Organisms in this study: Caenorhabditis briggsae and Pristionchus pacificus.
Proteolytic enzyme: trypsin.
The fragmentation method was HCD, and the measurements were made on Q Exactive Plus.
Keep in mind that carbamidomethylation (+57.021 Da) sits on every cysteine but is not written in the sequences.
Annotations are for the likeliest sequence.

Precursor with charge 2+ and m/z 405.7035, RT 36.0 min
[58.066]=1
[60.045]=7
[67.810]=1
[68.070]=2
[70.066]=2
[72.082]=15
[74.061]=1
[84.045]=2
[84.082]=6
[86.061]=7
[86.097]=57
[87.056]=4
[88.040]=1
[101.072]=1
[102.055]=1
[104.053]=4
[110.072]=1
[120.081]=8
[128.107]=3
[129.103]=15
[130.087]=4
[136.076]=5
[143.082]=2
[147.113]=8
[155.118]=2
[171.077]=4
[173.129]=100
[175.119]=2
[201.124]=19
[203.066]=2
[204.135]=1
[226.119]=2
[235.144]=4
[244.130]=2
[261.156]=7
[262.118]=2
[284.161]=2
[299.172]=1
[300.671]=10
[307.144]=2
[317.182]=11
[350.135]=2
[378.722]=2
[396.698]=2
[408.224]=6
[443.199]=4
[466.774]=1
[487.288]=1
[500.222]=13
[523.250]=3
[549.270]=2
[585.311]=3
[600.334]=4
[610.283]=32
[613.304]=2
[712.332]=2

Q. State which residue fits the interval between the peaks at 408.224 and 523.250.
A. The spacing of 115.026 matches aspartate (D), whose residue mass is 115.027.

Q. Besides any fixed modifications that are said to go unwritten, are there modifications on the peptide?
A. Modifications to report: none.

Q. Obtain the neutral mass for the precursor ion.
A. Mass (neutral) 809.392 Da, computed as (m/z − 1.00728) × 2.

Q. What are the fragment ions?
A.
| m/z | ion |
|---|---|
| 147.113 | y1 +K |
| 261.156 | y2 +N |
| 408.224 | y3 +F |
| 523.250 | y4 +D |
| 610.283 | y5 +S |
| 201.124 | b2 +SL |
| 129.103 | y1-H2O |
| 130.087 | y1-NH3 |
| 244.130 | y2-NH3 |
| 60.045 | a1 |
| 173.129 | a2 |
| 396.698 | prec-H2O 2+ |
| 203.066 | internal SD |
| 262.118 | internal FN |
| 350.135 | internal SDF |
| 84.082 | K-NH3 immonium |
| 86.097 | L/I immonium |
| 87.056 | N immonium |
| 88.040 | D immonium |
| 120.081 | F immonium |

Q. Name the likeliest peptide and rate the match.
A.
#1 SLSDFNK	99%

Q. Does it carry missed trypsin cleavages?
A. Count: 0.

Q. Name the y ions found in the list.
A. y1, y2, y3, y4 and y5.